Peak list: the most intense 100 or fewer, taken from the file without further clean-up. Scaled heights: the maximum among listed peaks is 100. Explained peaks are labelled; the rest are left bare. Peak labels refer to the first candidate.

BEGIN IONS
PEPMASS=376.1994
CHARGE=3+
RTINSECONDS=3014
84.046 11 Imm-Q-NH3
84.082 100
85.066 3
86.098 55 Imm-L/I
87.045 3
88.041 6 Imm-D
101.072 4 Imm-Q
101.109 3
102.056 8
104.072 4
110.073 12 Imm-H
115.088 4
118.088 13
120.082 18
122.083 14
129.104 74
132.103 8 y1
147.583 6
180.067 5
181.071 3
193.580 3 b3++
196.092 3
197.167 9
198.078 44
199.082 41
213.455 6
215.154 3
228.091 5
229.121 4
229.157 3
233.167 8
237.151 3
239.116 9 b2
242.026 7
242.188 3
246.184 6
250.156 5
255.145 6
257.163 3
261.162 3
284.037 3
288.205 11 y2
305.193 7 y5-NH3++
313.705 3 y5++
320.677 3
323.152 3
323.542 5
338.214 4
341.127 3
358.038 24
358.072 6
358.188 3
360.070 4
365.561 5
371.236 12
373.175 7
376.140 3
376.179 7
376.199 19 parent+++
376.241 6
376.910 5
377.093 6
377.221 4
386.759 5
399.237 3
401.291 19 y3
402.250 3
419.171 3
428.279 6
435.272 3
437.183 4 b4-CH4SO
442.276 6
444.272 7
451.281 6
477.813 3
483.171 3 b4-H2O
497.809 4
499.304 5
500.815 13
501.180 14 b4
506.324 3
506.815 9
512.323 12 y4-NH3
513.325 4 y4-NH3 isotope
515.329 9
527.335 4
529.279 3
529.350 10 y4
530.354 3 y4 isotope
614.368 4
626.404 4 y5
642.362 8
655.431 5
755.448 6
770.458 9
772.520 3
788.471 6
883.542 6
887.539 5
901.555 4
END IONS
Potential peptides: {"HTM(+15.99)DPQLRL": "firm"}
Mods: oxidation on M3
Theoretical neutral mass: 1125.5601 Da
Mass error: +14.4 ppm
Intensity explained: 24%
Backbone bonds with an ion: 7 of 8
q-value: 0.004
Source protein: Fatty acid synthase (FASN, P49327)
Taxon: Homo sapiens
Observed mass: 1125.576 Da

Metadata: The sample was taken from Homo sapiens. Sample details: strain: HAP1; material: cultured cells; extract: HLA class I immunopeptides (W6/32 immunoprecipitation). These are peptides measured without any protease digest. Which instrument and fragmentation? Q Exactive HF and HCD.